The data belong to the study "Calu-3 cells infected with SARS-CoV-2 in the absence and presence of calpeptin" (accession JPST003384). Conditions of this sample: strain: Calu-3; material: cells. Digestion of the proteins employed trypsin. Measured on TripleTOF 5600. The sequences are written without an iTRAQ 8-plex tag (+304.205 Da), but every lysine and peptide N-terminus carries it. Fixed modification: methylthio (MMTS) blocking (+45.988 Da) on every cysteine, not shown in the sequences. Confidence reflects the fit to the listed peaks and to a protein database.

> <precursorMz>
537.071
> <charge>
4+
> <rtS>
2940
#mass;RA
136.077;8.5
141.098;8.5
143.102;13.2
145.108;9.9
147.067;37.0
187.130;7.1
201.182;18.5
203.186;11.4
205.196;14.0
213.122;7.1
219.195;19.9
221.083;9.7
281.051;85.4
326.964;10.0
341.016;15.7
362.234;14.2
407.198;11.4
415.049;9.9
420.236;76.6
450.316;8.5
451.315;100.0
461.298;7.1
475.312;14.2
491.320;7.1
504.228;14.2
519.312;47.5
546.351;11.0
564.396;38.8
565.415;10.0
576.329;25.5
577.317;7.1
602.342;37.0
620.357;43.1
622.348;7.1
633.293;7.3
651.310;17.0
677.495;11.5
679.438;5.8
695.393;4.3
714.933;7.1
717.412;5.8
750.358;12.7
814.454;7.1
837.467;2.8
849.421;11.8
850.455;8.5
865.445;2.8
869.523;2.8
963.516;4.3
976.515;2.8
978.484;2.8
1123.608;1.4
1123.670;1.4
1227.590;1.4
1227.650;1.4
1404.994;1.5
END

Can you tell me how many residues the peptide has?
Residues: 14.

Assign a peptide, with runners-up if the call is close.
DVTPPPETEVVLIK
Match confidence: high, 99%

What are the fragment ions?
| m/z | ion |
|---|---|
| 451.315 | y1 |
| 564.396 | y2 |
| 677.495 | y3 |
| 714.933 | y10(2+) |
| 420.236 | b1 |
| 519.312 | b2 |
| 620.357 | b3 |
| 717.412 | b4 |
| 814.454 | b5 |
| 602.342 | b3-H2O |
| 1123.608 | b8-H2O |
| 491.320 | a2 |